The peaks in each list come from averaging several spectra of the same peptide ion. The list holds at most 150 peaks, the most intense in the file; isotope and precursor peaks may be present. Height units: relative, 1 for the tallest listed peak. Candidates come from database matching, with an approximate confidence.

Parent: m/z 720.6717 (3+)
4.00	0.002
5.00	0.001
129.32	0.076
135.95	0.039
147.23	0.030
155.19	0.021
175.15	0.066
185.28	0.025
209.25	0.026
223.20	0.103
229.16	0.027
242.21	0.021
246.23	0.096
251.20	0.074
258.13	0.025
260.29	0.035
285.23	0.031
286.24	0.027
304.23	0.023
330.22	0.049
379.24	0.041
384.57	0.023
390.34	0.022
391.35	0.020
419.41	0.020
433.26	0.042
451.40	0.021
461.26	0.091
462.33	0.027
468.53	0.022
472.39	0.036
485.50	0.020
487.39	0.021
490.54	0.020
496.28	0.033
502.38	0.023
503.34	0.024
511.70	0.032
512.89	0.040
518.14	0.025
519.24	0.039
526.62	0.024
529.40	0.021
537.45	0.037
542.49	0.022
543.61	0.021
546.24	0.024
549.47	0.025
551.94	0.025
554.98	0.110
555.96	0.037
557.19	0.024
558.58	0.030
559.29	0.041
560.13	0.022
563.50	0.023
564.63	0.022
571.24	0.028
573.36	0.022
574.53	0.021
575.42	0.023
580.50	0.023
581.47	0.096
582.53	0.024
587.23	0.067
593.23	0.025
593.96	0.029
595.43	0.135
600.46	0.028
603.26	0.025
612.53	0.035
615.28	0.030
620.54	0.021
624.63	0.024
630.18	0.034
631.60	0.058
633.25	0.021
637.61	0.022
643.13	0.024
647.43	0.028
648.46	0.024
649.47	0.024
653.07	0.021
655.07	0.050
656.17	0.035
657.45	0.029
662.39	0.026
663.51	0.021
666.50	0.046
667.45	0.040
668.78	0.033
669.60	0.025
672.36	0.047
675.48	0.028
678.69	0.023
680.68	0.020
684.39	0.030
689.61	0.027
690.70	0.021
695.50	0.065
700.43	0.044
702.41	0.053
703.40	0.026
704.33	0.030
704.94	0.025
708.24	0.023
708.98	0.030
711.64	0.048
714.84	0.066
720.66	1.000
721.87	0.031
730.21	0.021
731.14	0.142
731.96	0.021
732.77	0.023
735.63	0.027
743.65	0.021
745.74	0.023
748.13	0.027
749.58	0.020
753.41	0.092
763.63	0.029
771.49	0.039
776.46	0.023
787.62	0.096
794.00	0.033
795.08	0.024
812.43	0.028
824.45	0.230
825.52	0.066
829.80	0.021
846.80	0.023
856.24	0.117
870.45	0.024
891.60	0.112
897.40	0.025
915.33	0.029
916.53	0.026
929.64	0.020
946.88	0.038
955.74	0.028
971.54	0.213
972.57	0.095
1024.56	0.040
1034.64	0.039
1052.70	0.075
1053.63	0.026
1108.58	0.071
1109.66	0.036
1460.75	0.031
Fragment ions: y1 +R = 175.15, y2 +A = 246.23, y7 = 753.41, y8 +A = 824.45, y9 +F = 971.54, y10 +H = 1108.58, y10++ = 554.98, y14 = 1460.75, y14++ = 731.14, y15++ +I = 787.62, y16++ +H = 856.24, y17++ +A = 891.60, y18++ +Q = 955.74, b2 +SY = 251.20, b3 +Q = 379.24, b5 +AH = 587.23, b6 +I = 700.43, b7 +A = 771.49, b10 +GSH = 1052.70, b11++ +H = 595.43, b12++ +F = 668.78, b13++ +A = 704.33, b14++ +S = 748.13, b15++ +G = 776.46, y2-NH3 = 229.16, b4-NH3 = 433.26, a2 = 223.20, y8 iso1 = 825.52, y9 iso1 = 972.57, b10 iso1 = 1053.63, y10 iso1 = 1109.66
Sequence: SYQAHIAGSHHFASGSFEAR
Reliability: confident
Modified residues: none
Chemical formula: C95H134N30O29
Monoisotopic mass: 2158.9933 Da
Matched intensity: 35%
Bond coverage: 14 of 19
Order taken from the database: S1-Y2, G8-H10, S16-E18

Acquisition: The analysed material came from Zea mays. The data were collected using HCD fragmentation. Fragment m/z values are accurate only to about 0.5.